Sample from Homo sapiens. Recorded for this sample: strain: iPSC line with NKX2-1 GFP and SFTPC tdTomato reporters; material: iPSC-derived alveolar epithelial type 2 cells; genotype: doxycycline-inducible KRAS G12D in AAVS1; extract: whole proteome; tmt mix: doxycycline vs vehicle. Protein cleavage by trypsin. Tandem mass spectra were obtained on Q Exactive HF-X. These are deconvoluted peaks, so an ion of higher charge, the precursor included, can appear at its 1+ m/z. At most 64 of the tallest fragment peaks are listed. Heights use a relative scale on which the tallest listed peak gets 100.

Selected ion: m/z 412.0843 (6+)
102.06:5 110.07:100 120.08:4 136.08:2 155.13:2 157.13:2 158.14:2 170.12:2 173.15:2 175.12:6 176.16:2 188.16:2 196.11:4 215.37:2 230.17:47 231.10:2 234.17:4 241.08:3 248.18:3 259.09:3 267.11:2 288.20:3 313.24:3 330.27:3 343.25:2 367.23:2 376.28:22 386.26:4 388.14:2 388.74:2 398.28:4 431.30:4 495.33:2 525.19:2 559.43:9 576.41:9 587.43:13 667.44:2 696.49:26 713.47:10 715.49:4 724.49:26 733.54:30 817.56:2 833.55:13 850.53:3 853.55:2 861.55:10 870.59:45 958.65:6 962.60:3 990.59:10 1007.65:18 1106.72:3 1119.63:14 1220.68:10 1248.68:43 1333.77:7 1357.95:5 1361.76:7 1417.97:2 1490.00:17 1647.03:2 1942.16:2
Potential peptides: {"[TMT6plex]-K[TMT6plex]HHEEEIVHHK[TMT6plex]K[TMT6plex]": 0.99}
Chemical formula: C100[13C]16H187N27[15N]4O27; Share of listed intensity explained: 78%; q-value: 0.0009; From protein: ATPase inhibitor, mitochondrial (ATP5IF1, Q9UII2); Residues: 72-83; Species: Homo sapiens
Matched peaks: {"376.28": "y1 +K[TMT6plex]", "733.54": "y2 +K[TMT6plex]", "870.59": "y3 +H", "1007.65": "y4 +H", "1106.72": "y5 +V", "587.43": "b1 +[TMT6plex]-K[TMT6plex]", "724.49": "b2 +H", "861.55": "b3 +H", "990.59": "b4 +E", "1119.63": "b5 +E", "1248.68": "b6 +E", "1361.76": "b7 +I", "559.43": "a1", "696.49": "a2", "833.55": "a3", "962.60": "a4", "1220.68": "a6", "1333.77": "a7", "231.10": "int. EE-CO", "241.08": "int. EE-H2O", "259.09": "int. EE", "267.11": "int. HE", "388.14": "int. EEE", "495.33": "int. HK[TMT6plex]", "525.19": "int. HEEE", "102.06": "E immonium", "110.07": "H immonium", "230.17": "cleaved tag"}